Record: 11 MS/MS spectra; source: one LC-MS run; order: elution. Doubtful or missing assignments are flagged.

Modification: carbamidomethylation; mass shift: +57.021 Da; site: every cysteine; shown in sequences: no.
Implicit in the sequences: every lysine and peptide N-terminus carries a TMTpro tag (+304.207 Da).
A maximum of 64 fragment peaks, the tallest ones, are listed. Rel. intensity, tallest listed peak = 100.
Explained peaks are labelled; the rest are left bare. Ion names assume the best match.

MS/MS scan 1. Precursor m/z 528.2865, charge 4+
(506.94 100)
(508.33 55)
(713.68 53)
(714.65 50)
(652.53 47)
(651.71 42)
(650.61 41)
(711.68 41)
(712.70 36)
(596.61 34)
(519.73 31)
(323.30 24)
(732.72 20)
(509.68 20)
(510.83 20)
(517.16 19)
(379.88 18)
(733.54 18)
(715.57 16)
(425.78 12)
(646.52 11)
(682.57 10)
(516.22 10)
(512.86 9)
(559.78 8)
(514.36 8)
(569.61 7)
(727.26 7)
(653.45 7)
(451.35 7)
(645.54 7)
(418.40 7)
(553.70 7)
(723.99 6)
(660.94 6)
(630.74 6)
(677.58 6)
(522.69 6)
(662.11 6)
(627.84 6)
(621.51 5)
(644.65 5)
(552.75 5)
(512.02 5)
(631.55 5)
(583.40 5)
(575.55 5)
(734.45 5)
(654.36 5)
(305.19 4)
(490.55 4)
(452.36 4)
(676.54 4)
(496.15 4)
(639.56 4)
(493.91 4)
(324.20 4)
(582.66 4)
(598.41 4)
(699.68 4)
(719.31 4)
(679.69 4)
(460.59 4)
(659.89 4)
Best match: unassigned

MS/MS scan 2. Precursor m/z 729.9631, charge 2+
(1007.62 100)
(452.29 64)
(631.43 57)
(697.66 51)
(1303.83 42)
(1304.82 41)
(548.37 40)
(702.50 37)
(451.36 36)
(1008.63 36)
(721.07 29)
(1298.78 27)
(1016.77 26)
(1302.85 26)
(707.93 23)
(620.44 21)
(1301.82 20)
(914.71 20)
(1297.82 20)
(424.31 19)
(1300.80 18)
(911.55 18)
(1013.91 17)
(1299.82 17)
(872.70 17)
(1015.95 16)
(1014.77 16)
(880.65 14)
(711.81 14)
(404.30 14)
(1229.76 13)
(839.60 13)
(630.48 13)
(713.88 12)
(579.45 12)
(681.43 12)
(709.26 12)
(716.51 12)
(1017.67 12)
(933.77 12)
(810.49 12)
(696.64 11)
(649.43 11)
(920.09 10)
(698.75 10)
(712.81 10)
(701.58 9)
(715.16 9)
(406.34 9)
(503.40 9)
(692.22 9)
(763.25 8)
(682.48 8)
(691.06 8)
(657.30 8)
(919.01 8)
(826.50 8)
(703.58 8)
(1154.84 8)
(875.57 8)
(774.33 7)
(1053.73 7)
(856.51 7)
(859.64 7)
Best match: no confident match

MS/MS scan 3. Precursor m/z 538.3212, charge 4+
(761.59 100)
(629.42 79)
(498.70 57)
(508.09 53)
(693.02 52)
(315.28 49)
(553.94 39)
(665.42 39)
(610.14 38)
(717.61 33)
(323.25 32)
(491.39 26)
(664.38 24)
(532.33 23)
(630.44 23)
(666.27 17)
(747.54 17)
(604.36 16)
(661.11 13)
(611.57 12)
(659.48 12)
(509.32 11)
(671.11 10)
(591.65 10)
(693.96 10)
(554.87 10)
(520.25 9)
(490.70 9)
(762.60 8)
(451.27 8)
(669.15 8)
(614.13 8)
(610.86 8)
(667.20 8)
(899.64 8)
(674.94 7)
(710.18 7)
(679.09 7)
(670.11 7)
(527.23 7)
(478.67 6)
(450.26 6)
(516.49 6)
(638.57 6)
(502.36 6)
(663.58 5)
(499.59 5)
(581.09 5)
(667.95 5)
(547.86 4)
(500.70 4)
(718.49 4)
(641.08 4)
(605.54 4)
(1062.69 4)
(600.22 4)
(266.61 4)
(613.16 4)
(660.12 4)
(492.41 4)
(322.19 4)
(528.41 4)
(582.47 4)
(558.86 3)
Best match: none found

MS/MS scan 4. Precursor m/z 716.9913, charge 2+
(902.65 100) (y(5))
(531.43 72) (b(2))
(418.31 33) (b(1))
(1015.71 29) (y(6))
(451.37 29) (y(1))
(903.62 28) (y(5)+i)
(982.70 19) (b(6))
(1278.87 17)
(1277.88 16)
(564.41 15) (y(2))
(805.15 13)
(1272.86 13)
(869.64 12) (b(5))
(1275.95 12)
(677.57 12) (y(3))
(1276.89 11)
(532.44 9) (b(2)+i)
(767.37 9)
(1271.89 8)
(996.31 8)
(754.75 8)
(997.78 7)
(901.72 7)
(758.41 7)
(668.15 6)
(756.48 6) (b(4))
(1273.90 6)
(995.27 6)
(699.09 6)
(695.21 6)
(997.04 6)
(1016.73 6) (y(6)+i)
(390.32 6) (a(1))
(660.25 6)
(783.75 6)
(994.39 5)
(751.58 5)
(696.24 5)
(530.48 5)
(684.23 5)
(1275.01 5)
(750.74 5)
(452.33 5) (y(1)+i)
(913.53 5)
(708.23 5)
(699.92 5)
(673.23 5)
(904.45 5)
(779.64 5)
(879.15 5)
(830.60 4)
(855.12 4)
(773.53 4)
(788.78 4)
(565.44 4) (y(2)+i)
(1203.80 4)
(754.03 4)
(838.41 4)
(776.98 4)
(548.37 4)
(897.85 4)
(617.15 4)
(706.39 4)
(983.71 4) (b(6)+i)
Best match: LLPQLLK
Conf.: 90%
Next best: none
Cleavages seen: 5 of 6

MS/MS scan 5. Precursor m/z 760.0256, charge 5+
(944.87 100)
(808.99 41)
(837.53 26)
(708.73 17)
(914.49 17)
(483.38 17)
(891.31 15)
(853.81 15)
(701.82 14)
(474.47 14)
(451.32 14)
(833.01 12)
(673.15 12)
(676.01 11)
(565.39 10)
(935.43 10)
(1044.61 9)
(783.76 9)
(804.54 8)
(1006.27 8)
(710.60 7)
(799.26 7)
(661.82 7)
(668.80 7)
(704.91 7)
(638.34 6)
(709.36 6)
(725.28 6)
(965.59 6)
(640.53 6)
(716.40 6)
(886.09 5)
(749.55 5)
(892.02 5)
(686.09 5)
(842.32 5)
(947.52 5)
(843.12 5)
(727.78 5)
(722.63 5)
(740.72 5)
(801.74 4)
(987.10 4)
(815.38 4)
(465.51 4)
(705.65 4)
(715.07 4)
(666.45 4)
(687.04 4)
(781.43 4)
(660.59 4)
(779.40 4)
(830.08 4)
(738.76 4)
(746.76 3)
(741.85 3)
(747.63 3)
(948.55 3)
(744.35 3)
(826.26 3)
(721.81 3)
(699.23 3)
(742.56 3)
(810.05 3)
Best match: unidentified

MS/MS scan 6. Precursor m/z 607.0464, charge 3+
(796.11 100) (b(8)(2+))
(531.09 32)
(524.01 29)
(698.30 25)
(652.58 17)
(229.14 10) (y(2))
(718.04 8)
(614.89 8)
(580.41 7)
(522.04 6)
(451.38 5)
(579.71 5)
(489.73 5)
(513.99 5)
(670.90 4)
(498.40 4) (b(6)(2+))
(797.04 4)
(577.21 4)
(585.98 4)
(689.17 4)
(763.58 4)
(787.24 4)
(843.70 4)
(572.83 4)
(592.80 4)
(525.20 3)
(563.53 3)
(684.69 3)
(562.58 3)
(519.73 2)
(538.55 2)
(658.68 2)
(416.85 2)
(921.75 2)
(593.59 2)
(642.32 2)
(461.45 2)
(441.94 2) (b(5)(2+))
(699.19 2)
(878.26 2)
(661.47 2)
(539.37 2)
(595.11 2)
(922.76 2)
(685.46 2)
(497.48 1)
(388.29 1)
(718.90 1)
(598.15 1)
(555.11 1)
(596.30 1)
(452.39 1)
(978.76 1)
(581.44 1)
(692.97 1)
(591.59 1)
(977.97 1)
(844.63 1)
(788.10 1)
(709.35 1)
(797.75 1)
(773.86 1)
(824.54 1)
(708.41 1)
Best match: YVTTLLYKPI
Conf.: 30%
Next best: HHKNRSK (confidence 15%); anything else (confidence 55%)
More than one peptide fits the precursor and some of the fragments.

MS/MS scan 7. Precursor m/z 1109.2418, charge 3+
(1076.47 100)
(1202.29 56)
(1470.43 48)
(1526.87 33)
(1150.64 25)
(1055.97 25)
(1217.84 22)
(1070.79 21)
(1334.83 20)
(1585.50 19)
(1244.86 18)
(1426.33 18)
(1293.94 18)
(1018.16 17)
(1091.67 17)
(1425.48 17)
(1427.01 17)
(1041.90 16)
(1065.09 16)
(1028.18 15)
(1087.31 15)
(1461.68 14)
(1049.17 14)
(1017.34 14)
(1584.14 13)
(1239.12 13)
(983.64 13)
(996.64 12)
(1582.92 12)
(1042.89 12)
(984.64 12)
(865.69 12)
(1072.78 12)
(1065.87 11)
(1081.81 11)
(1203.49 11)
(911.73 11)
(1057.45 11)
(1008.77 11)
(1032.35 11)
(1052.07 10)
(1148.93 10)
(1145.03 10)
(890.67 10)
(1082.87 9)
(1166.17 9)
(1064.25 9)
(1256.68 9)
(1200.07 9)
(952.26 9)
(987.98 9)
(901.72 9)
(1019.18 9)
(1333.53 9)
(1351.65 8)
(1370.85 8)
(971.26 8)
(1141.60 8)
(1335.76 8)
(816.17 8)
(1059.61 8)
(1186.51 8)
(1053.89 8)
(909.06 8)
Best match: unidentified

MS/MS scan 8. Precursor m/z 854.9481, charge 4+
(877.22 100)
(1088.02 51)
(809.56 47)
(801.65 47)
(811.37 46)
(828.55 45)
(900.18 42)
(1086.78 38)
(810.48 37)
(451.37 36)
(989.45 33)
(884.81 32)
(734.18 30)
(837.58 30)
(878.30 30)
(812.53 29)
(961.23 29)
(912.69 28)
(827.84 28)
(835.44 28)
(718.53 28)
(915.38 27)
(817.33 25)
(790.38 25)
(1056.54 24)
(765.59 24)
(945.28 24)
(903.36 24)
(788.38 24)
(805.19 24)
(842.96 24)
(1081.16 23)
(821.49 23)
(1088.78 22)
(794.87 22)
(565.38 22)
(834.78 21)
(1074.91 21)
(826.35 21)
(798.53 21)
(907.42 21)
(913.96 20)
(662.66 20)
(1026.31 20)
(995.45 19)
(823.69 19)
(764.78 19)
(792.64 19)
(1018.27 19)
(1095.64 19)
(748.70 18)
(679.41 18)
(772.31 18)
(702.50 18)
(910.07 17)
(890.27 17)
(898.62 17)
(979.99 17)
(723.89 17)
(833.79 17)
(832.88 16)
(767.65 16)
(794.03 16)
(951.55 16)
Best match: unassigned

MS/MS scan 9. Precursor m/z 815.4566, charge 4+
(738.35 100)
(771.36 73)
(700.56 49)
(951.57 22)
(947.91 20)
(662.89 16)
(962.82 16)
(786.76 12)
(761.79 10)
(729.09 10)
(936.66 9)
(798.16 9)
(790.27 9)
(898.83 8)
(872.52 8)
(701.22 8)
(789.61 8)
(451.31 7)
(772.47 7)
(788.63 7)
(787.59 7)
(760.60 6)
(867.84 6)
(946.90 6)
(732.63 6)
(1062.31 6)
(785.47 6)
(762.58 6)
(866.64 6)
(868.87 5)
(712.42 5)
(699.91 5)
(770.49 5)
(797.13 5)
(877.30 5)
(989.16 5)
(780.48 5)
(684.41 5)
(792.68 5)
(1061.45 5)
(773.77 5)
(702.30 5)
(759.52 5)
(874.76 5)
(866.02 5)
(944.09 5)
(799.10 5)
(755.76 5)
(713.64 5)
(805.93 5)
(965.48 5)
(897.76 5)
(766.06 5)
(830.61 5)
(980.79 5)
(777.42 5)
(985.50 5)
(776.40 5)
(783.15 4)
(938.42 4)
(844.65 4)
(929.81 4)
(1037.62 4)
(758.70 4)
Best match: no peptide assigned

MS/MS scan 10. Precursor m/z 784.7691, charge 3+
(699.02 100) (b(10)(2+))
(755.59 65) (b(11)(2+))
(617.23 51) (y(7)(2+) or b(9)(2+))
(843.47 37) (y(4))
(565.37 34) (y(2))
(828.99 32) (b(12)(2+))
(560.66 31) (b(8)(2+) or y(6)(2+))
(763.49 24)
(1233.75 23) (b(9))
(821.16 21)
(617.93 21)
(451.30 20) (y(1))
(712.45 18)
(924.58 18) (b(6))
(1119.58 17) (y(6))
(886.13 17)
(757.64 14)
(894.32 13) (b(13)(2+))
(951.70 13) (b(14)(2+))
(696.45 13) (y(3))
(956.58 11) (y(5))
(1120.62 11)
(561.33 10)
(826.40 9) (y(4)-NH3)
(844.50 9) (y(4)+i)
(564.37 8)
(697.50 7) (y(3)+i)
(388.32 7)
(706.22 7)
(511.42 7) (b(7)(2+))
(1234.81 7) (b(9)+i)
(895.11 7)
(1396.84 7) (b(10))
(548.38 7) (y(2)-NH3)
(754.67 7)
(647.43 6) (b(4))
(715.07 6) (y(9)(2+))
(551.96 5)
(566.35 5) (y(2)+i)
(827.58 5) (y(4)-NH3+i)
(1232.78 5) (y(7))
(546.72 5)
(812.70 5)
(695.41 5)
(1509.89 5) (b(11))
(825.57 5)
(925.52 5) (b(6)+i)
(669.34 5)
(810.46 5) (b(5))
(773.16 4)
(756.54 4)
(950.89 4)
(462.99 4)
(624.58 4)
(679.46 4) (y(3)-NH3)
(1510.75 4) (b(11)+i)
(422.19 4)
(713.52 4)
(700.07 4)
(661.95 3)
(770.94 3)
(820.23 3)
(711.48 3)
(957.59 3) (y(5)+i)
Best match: SAAIYNPVIYIM[Oxidation]MNK
Conf.: 55%
Next best: SAAIYNPVIYIMM[Oxidation]NK (confidence 40%)
Positional isomers that this scan does not fully resolve.

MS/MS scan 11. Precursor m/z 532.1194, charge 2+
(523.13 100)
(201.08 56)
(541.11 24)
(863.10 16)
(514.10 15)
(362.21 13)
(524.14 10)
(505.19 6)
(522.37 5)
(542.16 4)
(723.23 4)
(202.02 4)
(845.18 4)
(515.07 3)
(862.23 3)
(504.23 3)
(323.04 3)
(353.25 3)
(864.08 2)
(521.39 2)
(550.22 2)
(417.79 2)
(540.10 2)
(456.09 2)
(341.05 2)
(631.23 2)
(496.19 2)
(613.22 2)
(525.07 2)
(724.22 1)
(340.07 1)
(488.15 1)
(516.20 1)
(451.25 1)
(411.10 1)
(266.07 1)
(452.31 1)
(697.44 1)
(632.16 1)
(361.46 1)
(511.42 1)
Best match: unidentified

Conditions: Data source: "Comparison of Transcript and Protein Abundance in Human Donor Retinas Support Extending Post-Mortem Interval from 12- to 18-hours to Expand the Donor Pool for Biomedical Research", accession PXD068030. Derived from Homo sapiens. Sample details: material: retina (macular punch inferior to fovea); mixed in multiplex: post-mortem interval 12 h and 18 h, 7 donors; fraction: high pH fraction 40% acetonitrile. The protease here was trypsin. Fragmentation by CID; spectra measured on Orbitrap Eclipse. The fragment scans are low resolution (about ±0.5 m/z).